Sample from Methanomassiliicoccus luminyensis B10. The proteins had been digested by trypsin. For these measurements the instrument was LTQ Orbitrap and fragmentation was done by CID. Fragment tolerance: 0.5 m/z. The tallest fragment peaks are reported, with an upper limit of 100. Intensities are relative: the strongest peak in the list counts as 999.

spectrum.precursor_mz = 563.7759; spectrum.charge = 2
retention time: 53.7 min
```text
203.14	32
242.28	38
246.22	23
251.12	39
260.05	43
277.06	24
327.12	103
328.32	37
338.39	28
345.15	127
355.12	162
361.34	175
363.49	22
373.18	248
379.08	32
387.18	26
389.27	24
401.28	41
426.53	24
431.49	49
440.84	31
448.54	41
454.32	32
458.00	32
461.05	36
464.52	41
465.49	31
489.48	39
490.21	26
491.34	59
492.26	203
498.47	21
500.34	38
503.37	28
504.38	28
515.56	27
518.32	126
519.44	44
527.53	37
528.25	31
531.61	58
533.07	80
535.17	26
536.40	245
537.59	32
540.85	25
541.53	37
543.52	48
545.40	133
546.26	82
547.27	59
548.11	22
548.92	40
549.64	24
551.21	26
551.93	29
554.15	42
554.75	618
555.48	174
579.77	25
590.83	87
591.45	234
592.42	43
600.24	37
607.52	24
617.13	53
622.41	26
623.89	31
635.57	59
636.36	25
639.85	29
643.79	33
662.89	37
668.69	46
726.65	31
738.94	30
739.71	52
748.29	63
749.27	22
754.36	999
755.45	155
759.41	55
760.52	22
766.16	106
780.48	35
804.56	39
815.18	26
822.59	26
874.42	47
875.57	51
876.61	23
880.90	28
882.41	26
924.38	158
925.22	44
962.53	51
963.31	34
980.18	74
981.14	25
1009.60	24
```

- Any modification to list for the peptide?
  Negative.

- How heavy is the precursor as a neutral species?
  1125.537 Da, which is the difference m/z − 1.00728 multiplied by 2.

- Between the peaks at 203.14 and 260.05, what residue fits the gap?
  gap=56.91; residue=glycine (G); residue mass=57.02

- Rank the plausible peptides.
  {"SDGLYVMDVK": "confident, 99%"}

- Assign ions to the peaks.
  b2 at 203.14, y2 at 246.22, b3 at 260.05, a4 at 345.15, b4-H2O at 355.12, y3 at 361.34, b4 at 373.18, y4 at 492.26, b5-H2O at 518.32, b5-H2O 13C at 519.44, b5 at 536.40, b5 13C at 537.59, precursor-H2O²⁺ at 554.75, y5 at 591.45, y5 13C at 592.42, y6 at 754.36, y6 13C at 755.45, b7 at 766.16, y8 at 924.38, y8 13C at 925.22, b9-H2O at 962.53

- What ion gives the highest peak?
  Assignment for m/z 754.36: y6, i.e. the last 6 residues (YVMDVK), charge 1+.

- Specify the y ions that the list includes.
  y2, y3, y4, y5, y6 and y8.